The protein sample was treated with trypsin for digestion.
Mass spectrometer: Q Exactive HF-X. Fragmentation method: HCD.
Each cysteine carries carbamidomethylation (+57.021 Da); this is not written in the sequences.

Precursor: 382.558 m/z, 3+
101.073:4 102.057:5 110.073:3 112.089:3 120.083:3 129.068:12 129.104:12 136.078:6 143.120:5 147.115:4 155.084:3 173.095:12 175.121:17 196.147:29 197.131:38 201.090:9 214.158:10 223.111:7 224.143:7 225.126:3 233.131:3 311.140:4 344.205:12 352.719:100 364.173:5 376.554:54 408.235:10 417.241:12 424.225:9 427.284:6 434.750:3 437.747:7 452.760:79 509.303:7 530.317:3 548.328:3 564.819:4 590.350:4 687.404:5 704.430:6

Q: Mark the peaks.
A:
ion	m/z
y1	175.12
y5	704.43
y5++	352.72
y6++	417.24
y7++	452.76
y8++	509.30
y3-NH3	427.28
y4-NH3	590.35
y5-NH3	687.40
y5-NH3++	344.21
y6-H2O++	408.24
b2-H2O	224.14
b2-NH3	225.13
b4-H2O	424.23
a1	101.07
a2	214.16
precursor-H2O+++	376.55
internal-AE-CO	173.10
internal-AE	201.09
internal-PYIR	530.32
imm(E)	102.06
imm(R-NH3)	112.09
imm(Y)	136.08

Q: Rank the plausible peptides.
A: QIAEPYIRR, probability 99%

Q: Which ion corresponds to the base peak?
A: m/z 352.719 is y5++: the last 5 residues (PYIRR), charge 2+.

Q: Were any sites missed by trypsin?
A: 1; cleavage was missed after R8.

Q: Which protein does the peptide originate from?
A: Uridylate kinase (pyrH, A0A2R7ZZS6, Carnobacterium divergens), residues 109 to 117; the same sequence is also encoded elsewhere (other genes: 1).

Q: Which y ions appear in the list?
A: y1, y5, y6, y7 and y8.